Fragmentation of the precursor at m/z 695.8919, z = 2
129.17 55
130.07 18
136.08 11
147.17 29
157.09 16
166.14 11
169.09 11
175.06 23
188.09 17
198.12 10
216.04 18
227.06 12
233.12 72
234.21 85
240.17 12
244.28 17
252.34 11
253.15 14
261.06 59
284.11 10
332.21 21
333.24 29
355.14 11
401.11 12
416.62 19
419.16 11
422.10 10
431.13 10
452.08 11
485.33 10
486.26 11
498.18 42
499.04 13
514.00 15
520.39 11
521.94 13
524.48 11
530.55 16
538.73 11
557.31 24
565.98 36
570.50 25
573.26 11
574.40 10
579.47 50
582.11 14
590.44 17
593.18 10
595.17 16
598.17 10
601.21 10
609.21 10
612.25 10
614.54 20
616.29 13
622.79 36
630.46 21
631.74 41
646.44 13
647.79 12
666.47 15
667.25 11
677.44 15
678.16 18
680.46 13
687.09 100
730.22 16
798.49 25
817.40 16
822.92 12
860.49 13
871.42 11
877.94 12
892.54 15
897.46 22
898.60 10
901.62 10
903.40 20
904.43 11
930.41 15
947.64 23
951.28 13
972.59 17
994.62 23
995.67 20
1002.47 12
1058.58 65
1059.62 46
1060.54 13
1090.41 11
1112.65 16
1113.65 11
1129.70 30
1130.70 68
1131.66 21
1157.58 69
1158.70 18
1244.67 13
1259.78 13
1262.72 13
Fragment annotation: y1 147.17; y2 234.21; y3 333.24; y5 574.40; y8 972.59; y9 1059.62; y9++ 530.55; y10 1130.70; y10++ 565.98; y11 1259.78; y11++ 630.46; b2 261.06; b3 332.21; b4 419.16; b7 817.40; b8 930.41; b9 1058.58; b10 1157.58; b10++ 579.47; b11 1244.67; b11++ 622.79; y1-H2O 129.17; y10-H2O 1112.65; b4-H2O 401.11; a2 233.12; prec-H2O++ 687.09; y9 M+1 1060.54; y10 M+1 1131.66; b10 M+1 1158.70
Best match: MEASIERIKVSK - 99%
Calculated monoisotopic mass: 1389.7650 Da
Precursor error: +3.1 ppm
Explained intensity: 49%
Protein: Guanine nucleotide-binding protein subunit gamma (GNG12, B9TRW9)
Location: 23-34
Organism: Sus scrofa
Order not shown by the fragments: I5-R7

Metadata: The sample material stems from Sus scrofa domesticus. Recorded for this sample: strain: Duroc; material: seminal plasma extracellular vesicles; method: nano-LC C18, Orbitrap Fusion Lumos, positive mode, data-dependent acquisition. Proteins were proteolysed with trypsin. The fragments were produced by HCD. Fragment tolerance: 0.5 m/z.